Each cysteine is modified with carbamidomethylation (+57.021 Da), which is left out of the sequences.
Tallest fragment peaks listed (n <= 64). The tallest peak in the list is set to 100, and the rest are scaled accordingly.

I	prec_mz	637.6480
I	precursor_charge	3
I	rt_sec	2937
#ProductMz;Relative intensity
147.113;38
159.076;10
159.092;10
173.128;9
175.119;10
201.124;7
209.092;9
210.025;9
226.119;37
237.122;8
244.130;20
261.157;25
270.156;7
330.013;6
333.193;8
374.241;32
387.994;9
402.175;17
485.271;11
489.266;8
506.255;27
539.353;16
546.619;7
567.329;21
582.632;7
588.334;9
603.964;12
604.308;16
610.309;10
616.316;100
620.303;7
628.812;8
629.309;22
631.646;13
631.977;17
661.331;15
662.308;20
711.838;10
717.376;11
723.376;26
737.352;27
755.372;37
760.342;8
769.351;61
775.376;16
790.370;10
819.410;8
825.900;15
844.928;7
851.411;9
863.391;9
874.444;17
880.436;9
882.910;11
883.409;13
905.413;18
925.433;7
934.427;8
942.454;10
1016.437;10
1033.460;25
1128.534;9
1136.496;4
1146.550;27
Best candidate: TGDKPRM(+15.99)QTYEVDLNK (99%)
Modifications: oxidation on M7 | Precursor error: +0.9 ppm | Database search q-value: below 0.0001 | Neutral mass: 1909.922 Da
Fragment ions: 147.113 [y1] | 159.076 [b2] | 244.130 [y2-NH3] | 261.157 [y2] | 374.241 [y3] | 489.266 [y4] | 546.619 [y13+++] | 588.334 [y5] | 603.964 [y15+++] | 616.316 [p-CH4SO+++] | 631.646 [p-H2O+++] | 631.977 [p-NH3+++] | 662.308 [b11++] | 711.838 [b12++] | 717.376 [y6] | 723.376 [y12-CH4SO++] | 755.372 [y12++] | 760.342 [b13-H2O++] | 769.351 [b13++] | 819.410 [y13++] | 825.900 [b14++] | 880.436 [y7] | 882.910 [b15++] | 883.409 [b15++ iso1]

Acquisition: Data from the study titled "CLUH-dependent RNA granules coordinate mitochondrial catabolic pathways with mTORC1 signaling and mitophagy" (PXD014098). Origin (species): Mus musculus. The sample was digested using trypsin. Acquired on Q Exactive with HCD.